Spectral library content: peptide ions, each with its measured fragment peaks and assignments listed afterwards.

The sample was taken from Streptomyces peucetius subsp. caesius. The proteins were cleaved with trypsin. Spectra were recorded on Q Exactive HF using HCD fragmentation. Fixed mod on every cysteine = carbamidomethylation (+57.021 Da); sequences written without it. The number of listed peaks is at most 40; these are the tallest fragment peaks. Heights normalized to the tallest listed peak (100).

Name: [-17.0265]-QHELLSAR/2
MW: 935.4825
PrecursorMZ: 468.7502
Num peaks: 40
70.07 6
72.08 11
84.04 3 a(1)
84.08 2
86.10 7 immonium L/I
110.07 11 immonium H
112.09 2 immonium R-NH3
120.08 3
136.08 3
158.09 8 y(1)-NH3
159.08 3 internal SA
166.06 7
175.12 26 y(1)
176.08 7
204.08 4
221.10 62 a(2)
224.69 7
229.13 6 y(2)-NH3
231.09 4 b(2)-H2O
246.16 8 y(2)
249.10 100 b(2)
301.50 3
316.16 5 y(3)-NH3
333.19 36 y(3)
350.15 9 a(3)
375.24 3
378.14 63 b(3)
413.23 5 y(7)(2+)
429.25 2 y(4)-NH3
446.27 43 y(4)
459.74 8 p-H2O(2+)
463.23 8
491.23 15 b(4)
522.30 3
541.33 5
559.26 3
559.36 37 y(5)
623.35 4
670.39 8 y(6)-H2O
688.40 33 y(6)
Reliability: 99%

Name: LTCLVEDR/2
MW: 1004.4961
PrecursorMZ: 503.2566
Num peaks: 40
70.07 20
72.08 29 immonium V
74.06 12 immonium T
84.05 8 immonium E-H2O
84.08 18
86.10 100 immonium L/I
101.07 13
104.05 21
110.07 12
120.08 10
129.10 27
130.07 10
130.09 9
133.04 17 immonium C(cam)
136.08 20
142.12 14
147.11 29
158.09 10 y(1)-NH3
175.12 61 y(1)
187.14 39 a(2)
201.12 9
212.10 9
215.14 20 b(2)
217.14 12
246.13 15 internal CL-CO
262.14 22
274.12 9 internal CL
274.19 80
290.15 20 y(2)
301.52 10
304.16 9
357.16 11 b(3)-H2O
419.19 21 y(3)
486.26 30
518.26 32 y(4)
530.31 9
545.30 8
631.34 30 y(5)
716.40 11
791.37 28 y(6)
Reliability: 99%

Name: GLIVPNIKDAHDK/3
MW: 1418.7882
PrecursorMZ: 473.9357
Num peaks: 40
102.06 13
110.07 22 immonium H
115.09 14
120.08 13
129.10 52 y(1)-H2O
130.07 8
130.09 10 y(1)-NH3
136.08 25
141.10 18
143.12 100 a(2)
147.11 16 y(1)
158.09 8
159.11 7
169.10 13
169.13 7
171.11 25 b(2)
173.09 7
175.12 47
185.16 23
186.12 13
198.12 16
212.10 23
226.12 36
262.14 9 y(2)
271.18 7
325.19 12 internal PNI
409.22 13
468.26 7 p-NH3(3+)
470.23 9 y(4)
486.27 11
519.27 51 y(9)(2+)
549.28 8
568.81 7 y(10)(2+)
585.26 8 y(5)
713.36 13 y(6)
733.40 55
777.39 23
826.44 9 y(7)
940.49 7 y(8)
1037.54 16 y(9)
Reliability: 99%

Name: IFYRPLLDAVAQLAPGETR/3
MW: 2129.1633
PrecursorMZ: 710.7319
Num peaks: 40
171.11 7 internal AV
175.12 16 y(1)
183.15 5 internal PL-CO
197.13 6
200.10 20 internal AQ
211.14 5 internal PL
225.67 5
233.16 14 a(2)
261.16 9 b(2)
276.17 39 y(2)
280.15 13 y(5)(2+)
284.13 7 internal PGE
313.19 6 internal AQL
462.23 12 y(4)
509.79 11 b(8)(2+)
518.26 5
542.25 11 y(5)-NH3
545.31 31 b(9)(2+)
559.28 100 y(5)
594.84 6 b(10)(2+)
613.30 5 y(6)-NH3
630.32 77 y(6)
743.40 40 y(7)
758.42 16
790.47 7 b(6)
829.46 8
854.44 7 y(8)-NH3
860.45 5
871.46 26 y(8)
905.49 8
942.50 26 y(9)
976.52 7
1018.57 44 b(8)
1075.57 5
1089.61 63 b(9)
1160.69 12 a(10)
1188.68 22 b(10)
1231.71 6
1259.72 19 b(11)
1387.77 12 b(12)
Reliability: 99%